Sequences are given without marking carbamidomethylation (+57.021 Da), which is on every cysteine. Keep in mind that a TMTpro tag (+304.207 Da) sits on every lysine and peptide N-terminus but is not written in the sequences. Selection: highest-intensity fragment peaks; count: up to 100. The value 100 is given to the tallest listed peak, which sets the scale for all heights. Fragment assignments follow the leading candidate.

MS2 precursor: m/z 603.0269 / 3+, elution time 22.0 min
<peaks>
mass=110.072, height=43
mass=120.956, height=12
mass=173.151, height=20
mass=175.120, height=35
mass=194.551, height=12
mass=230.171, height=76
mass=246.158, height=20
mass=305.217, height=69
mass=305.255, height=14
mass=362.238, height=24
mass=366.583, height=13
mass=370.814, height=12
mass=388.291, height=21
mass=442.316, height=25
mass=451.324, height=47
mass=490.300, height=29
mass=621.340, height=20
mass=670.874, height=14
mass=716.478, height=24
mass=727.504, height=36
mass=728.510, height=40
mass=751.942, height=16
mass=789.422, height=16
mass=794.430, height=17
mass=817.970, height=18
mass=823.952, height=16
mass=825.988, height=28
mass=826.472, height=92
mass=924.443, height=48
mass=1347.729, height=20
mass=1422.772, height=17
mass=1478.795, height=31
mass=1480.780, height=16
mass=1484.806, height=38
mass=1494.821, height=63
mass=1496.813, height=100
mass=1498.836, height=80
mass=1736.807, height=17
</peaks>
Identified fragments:
451.324,y1
442.316,y2++
362.238,b1
490.300,b2
621.340,b3
924.443,b6
305.217,intact tag
Peptide: GQMTSDKK
Confidence: 98%
Mods: only the fixed ones; Chemical formula: C59[13C]21H138N14[15N]6O23S; Explained intensity: 21%; Bond coverage: 5 of 7; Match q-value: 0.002; Observed mass: 1806.059 Da

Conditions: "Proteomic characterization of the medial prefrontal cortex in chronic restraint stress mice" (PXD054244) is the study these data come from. Derived from Mus musculus. Sample conditions: material: medial prefrontal cortex. The digestion used trypsin. The instrument in this experiment was Orbitrap Fusion Lumos.